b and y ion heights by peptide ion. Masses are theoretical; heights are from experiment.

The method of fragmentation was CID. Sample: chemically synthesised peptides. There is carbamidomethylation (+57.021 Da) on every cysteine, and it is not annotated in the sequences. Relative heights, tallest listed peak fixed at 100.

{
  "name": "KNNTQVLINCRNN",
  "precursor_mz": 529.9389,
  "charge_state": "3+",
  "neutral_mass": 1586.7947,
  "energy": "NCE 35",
  "m_z": [243.145, 247.104, 282.121, 293.651, 339.143, 343.185, 395.685, 399.727, 403.205, 452.227, 456.269, 458.236, 501.761, 513.291, 563.235, 565.790, 586.294, 593.306, 616.314, 671.356, 673.336, 677.278, 685.363, 728.378, 730.357, 790.362, 798.447, 903.447, 911.531, 1025.574],
  "I": [1, 2, 3, 4, 22, 18, 32, 49, 10, 19, 63, 4, 10, 24, 27, 2, 13, 14, 2, 21, 2, 100, 53, 64, 7, 41, 47, 8, 13, 1],
  "ann": ["b2+", "y2+", "y4++", "b5++", "y5++", "b6++", "y6++", "b7++", "y3+", "y7++", "b8++", "b4+", "y8++", "b9++", "y4+", "y9++", "b5+", "b10++", "y10++", "b11++", "y11++", "y5+", "b6+", "b12++", "y12++", "y6+", "b7+", "y7+", "b8+", "b9+"]
}

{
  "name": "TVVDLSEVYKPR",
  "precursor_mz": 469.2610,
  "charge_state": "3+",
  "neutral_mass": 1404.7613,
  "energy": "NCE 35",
  "m_z": [201.123, 496.282, 553.796, 603.330],
  "I": [8, 2, 8, 100],
  "ann": ["b2+", "y8++", "y9++", "y10++"]
}

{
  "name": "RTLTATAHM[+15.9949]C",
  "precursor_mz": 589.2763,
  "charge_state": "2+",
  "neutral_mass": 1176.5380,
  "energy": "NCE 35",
  "m_z": [326.084, 426.738, 463.143, 472.288, 500.256, 511.226, 534.180, 543.325, 635.228, 644.373, 715.410, 807.312, 852.469],
  "I": [43, 67, 29, 10, 100, 10, 10, 14, 10, 14, 38, 5, 81],
  "ann": ["y2+", "b8++", "y3+", "b4+", "b9++", "y9++", "y4+", "b5+", "y5+", "b6+", "b7+", "y7+", "b8+"]
}

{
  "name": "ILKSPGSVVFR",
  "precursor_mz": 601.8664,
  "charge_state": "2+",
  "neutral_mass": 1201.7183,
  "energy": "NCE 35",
  "m_z": [175.119, 227.175, 304.182, 322.187, 342.208, 355.270, 381.219, 391.742, 421.256, 424.735, 441.276, 442.302, 488.782, 520.324, 539.355, 545.324, 596.377, 664.378, 683.409, 761.430, 782.477, 848.462, 976.557, 1028.614],
  "I": [4, 7, 2, 3, 1, 15, 4, 2, 3, 11, 1, 42, 86, 6, 3, 18, 2, 4, 7, 100, 1, 81, 15, 5],
  "ann": ["y1+", "b2+", "y5++", "y2+", "b7++", "b3+", "y7++", "b8++", "y3+", "y8++", "b9++", "b4+", "y9++", "y4+", "b5+", "y10++", "b6+", "y6+", "b7+", "y7+", "b8+", "y8+", "y9+", "b10+"]
}

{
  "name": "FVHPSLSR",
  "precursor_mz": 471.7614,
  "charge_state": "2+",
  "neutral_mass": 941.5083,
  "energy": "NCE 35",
  "m_z": [247.144, 280.164, 348.693, 384.203, 398.227, 462.267, 559.320, 696.379],
  "I": [2, 5, 92, 51, 2, 8, 100, 18],
  "ann": ["b2+", "y5++", "y6++", "b3+", "y7++", "y4+", "y5+", "y6+"]
}